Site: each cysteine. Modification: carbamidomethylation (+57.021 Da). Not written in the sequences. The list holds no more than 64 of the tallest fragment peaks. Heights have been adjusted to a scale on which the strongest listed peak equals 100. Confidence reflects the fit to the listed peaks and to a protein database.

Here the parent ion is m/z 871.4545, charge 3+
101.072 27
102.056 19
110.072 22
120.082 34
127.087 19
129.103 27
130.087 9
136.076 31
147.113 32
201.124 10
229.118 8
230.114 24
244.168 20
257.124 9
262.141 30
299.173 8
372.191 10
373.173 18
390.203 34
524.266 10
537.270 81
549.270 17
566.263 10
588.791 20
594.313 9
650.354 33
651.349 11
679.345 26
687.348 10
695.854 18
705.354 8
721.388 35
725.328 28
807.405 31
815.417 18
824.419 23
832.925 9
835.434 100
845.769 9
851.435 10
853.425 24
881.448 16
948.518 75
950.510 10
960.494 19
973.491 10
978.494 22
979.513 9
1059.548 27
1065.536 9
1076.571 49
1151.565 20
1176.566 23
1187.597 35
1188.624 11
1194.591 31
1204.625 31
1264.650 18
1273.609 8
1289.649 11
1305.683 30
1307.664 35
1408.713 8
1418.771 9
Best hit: EAVEHLQK(carb)SELTQQLNALFQDK
Match confidence: 90%
PTMs: carbamylation on K8; Precursor error: +6.7 ppm; Measured neutral mass: 2611.342 Da; Stretches of unproven order: E1-H5, K8-S9
Peak labels: {"immonium Q": 101.072, "a1": 102.056, "immonium H": 110.072, "immonium F": 120.082, "y1-H2O": 129.103, "y1-NH3": 130.087, "y1": 147.113, "int VE-CO": 201.124, "int VE": 229.118, "int TQ": 230.114, "int QQ": 257.124, "y2": 262.141, "int LNA": 299.173, "y3-H2O": 372.191, "y3-NH3": 373.173, "y3": 390.203, "b9-H2O++": 524.266, "y4": 537.270, "b5": 566.263, "b10-H2O++": 588.791, "y10-NH3++": 594.313, "y5": 650.354, "a6": 651.349, "b6": 679.345, "b12-H2O++": 695.854, "y6": 721.388, "b7": 807.405, "b14++": 832.925, "y7": 835.434, "y8": 948.518, "b8-H2O": 960.494, "b17-NH3++": 973.491, "y9-NH3": 1059.548, "b9": 1065.536, "y9": 1076.571, "b10-H2O": 1176.566, "b10": 1194.591, "b11-H2O": 1289.649, "y11": 1305.683, "b11": 1307.664, "b12": 1408.713, "y12": 1418.771}

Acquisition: The sample was taken from Homo sapiens. The proteins had been digested by trypsin. Which fragmentation method? HCD.